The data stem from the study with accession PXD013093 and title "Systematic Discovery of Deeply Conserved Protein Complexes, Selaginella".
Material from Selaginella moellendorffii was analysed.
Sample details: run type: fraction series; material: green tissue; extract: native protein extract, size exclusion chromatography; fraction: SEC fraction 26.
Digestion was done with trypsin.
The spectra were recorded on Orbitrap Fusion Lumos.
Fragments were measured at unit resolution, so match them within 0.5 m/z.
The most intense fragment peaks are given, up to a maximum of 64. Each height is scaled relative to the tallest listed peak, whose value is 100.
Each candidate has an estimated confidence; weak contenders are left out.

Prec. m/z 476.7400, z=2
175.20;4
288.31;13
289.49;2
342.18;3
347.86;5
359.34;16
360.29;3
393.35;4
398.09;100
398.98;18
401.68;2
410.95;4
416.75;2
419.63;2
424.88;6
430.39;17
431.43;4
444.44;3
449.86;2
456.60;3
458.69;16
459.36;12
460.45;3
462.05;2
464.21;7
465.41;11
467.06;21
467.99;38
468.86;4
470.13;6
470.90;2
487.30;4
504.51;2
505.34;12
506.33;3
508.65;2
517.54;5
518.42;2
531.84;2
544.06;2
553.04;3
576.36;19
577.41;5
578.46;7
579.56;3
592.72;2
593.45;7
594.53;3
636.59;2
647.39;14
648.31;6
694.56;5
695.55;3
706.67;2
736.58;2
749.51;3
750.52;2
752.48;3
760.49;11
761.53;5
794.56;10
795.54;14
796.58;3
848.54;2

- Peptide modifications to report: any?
  No, none.

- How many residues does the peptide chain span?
  8 residues.

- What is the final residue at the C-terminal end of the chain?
  It is arginine (R).

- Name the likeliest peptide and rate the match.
  EETYAAIR (prob. 99%)

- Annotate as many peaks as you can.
  175.20 y1 +R; 288.31 y2 +I; 359.34 y3 +A; 430.39 y4 +A; 593.45 y5 +Y; 694.56 y6 +T; 342.18 b3-H2O; 505.34 b4-H2O; 647.39 b6-H2O; 760.49 b7-H2O; 576.36 b5-H2O or y5-NH3; 467.99 p-H2O++; 431.43 y4 13C; 506.33 b4-H2O 13C; 594.53 y5 13C; 648.31 b6-H2O 13C; 695.55 y6 13C; 761.53 b7-H2O 13C

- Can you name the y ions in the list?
  y1, y2, y3, y4, y5 and y6.

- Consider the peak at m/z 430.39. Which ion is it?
  What appears at m/z 430.39 is y4, namely the last 4 residues (AAIR), charge 1+.